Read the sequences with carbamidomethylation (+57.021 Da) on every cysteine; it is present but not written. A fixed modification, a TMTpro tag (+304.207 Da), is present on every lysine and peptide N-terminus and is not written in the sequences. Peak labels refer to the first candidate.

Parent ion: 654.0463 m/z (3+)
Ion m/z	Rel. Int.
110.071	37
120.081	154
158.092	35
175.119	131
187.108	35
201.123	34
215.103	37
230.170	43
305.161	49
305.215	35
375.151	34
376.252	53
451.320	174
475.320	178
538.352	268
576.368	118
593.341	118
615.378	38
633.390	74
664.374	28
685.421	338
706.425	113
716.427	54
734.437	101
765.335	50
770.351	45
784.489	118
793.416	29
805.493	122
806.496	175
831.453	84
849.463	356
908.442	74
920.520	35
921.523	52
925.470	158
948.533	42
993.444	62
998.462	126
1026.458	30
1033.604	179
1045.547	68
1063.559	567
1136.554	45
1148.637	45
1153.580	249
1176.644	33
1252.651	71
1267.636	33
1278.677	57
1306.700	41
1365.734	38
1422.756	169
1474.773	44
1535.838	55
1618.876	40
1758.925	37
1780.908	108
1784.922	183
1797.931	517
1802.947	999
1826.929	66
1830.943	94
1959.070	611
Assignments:
m/z 451.320: y1 +K
m/z 538.352: y2 +S
m/z 685.421: y3 +F
m/z 784.489: y4 +V
m/z 664.374: y9^2+
m/z 376.252: b1 +A
m/z 475.320: b2 +V
m/z 576.368: b3 +T
m/z 633.390: b4 +G
m/z 734.437: b5 +T
m/z 849.463: b6 +D
m/z 948.533: b7 +V
m/z 1063.559: b8 +D
m/z 1176.644: b9 +I
m/z 615.378: b4-H2O
m/z 716.427: b5-H2O
m/z 831.453: b6-H2O
m/z 1045.547: b8-H2O
m/z 375.151: internal-TGTD
m/z 120.081: Imm-F
m/z 305.215: tag ion
Candidate: AVTGTDVDIVFSK
Reliability: 0.99
Modifications: only the fixed ones
Precursor mass error: -0.2 ppm
Bond coverage: 12 of 12
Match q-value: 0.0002
Source protein: Tubulin polymerization-promoting protein family member 3 (Tppp3, Q5PPN5)
Position in protein: 49-61
Neutral mass: 1959.117 Da
Probably mixed in: YGREDLDVLGLTFR [z=3] - y1 175.119, y5 593.341, y6 706.425, y7 805.493, y8 920.520, b5 925.470, y9 1033.604, y10 1148.637, b7 1153.580, b8 1252.651, b9 1365.734, b10 1422.756, b11 1535.838

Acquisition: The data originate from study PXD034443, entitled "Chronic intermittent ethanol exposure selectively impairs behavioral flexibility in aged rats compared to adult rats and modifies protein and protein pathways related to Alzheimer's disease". This sample is of Rattus norvegicus origin. Sample conditions: material: hippocampus; time: young adult (8 weeks old at start); tmt mix: ethanol gavage and water gavage rats; fraction: 5. The digesting enzyme was trypsin. Note that the instrument was Q Exactive HF.